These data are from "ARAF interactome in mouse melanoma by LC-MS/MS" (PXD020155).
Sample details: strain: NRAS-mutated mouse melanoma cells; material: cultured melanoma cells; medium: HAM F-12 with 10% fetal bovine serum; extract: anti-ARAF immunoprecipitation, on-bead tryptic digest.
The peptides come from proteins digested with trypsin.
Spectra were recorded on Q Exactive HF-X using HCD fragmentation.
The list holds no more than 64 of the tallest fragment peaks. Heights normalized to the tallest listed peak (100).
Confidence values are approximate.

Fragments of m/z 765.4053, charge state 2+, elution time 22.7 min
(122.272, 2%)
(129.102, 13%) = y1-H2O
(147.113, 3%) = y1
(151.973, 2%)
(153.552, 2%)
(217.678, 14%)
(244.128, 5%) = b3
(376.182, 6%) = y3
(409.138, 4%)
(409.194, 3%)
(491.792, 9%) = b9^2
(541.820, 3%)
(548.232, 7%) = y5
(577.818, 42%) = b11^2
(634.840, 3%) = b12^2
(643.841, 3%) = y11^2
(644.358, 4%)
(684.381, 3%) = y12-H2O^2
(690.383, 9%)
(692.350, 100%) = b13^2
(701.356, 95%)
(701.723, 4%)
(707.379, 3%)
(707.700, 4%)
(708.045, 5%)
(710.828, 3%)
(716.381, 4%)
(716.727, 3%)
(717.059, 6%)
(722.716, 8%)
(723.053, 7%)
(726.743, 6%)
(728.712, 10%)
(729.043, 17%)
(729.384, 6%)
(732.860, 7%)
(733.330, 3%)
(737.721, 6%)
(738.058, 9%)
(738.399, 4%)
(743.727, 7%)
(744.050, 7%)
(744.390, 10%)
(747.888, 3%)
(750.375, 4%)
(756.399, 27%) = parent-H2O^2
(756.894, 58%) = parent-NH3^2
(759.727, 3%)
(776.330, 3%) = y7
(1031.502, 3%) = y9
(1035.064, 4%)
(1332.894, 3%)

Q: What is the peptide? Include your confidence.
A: {"SGVVRVRVEGDNDK": "secure, 99%"}

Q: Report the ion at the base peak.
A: The annotation at m/z 692.350 is b13^2, which stands for the first 13 residues (SGVVRVRVEGDND), charge 2+.